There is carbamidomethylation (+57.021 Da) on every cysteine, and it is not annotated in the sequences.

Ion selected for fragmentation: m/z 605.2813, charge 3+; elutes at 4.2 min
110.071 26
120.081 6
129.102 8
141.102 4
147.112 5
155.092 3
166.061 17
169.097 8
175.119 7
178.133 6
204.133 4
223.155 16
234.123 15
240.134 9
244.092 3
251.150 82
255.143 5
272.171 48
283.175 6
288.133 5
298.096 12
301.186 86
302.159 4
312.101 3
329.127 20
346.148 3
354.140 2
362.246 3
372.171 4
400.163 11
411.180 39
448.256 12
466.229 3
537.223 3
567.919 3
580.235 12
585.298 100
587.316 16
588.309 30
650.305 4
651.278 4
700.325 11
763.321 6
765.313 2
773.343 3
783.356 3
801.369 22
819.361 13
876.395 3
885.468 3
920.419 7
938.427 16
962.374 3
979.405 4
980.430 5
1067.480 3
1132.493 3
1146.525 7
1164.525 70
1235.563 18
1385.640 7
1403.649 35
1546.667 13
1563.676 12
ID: LHCPAAPEHTDPSEPR (secure, 99%)
PTMs: only the fixed ones; Formula: C76H116N24O26S; Calculated monoisotopic mass: 1812.8213 Da; Error: +0.4 ppm; Explained intensity: 69%; Backbone bonds with an ion: 11 of 15; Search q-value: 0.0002
Matched peaks: 585.298 -> y5; 251.150 -> b2; 1164.525 -> y10; 272.171 -> y2; 411.180 -> b3; 1403.649 -> y13; 110.071 -> immonium H; 801.369 -> y7; 329.127 -> internal CPA; 1235.563 -> y11; 938.427 -> y8; 223.155 -> a2; 1546.667 -> y14-NH3; 298.096 -> internal HC; 1563.676 -> y14; 580.235 -> internal PEHTD; 400.163 -> internal CPAA; 700.325 -> y6; 240.134 -> internal PAA; 169.097 -> internal PA; 175.119 -> y1; 1385.640 -> y13-H2O; 920.419 -> y8-H2O; 1146.525 -> y10-H2O; 255.143 -> y2-NH3; 650.305 -> b6; 141.102 -> internal PA-CO; 1067.480 -> y9; 876.395 -> b8; 783.356 -> y7-H2O; 773.343 -> y14-H2O²⁺; 466.229 -> internal PAAPE; 354.140 -> internal HTD

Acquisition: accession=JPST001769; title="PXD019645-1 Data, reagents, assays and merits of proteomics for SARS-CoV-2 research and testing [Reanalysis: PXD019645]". The protease used was trypsin. The instrument in this experiment was Orbitrap Fusion Lumos.